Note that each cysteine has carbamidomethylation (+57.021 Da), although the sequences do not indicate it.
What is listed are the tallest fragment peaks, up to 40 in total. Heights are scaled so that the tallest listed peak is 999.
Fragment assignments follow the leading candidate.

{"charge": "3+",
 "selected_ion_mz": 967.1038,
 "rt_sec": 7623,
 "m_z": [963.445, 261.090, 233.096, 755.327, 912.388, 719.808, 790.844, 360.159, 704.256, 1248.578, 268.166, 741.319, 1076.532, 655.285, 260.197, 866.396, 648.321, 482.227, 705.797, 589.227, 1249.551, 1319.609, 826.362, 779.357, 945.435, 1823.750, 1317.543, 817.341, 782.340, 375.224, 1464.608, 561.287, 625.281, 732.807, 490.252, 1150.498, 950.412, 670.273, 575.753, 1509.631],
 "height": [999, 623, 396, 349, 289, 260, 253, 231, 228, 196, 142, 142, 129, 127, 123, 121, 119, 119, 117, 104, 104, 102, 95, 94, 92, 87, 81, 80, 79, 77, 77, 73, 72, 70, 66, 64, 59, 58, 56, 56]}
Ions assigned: no ion series assigned
Top hit: unidentified

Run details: Organisms in this study: Caenorhabditis elegans and Homo sapiens. Proteolysis was carried out with trypsin. Data were collected with HCD fragmentation on Q Exactive HF.